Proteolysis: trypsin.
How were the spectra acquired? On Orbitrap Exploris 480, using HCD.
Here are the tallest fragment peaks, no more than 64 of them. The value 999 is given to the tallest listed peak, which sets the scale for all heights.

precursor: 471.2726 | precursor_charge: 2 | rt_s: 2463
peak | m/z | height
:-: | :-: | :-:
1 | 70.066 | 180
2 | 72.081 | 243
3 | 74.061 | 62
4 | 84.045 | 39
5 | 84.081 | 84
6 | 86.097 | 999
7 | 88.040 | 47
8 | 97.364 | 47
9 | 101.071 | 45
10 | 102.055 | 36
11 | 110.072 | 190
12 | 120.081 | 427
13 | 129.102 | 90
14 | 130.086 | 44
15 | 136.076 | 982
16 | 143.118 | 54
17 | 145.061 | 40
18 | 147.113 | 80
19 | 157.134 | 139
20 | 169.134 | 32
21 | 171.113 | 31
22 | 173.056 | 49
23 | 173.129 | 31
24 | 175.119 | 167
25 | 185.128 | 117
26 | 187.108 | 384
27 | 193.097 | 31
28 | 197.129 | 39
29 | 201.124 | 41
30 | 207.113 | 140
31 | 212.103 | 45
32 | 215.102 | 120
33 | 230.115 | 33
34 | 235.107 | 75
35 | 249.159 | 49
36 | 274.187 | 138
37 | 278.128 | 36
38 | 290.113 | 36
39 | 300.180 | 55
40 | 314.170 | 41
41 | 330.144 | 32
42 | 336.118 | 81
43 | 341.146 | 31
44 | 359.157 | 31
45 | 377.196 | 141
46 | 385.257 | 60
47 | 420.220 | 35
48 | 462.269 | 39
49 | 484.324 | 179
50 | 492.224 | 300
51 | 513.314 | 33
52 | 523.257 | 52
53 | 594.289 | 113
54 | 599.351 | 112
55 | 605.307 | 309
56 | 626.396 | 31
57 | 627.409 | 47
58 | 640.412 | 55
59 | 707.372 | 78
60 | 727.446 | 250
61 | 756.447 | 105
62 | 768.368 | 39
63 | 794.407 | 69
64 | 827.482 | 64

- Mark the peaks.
  y1 at 175.12 | y4 at 484.32 | y6 at 640.41 | y7 at 727.45 | b2 at 215.10 | b4 at 359.16 | b4-H2O at 341.15 | a1 at 88.04 | a2 at 187.11 | p-H2O(2+) at 462.27 | imm. P at 70.07 | imm. V at 72.08 | imm. L/I at 86.10

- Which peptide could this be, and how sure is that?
  1) DVSGVPVIR, probability 0.95
Looks chimeric with: LAELQPLR (2+), giving b2 at 185.13 | b3 at 314.17 | y3 at 385.26 | y4 at 513.31 | y5 at 626.40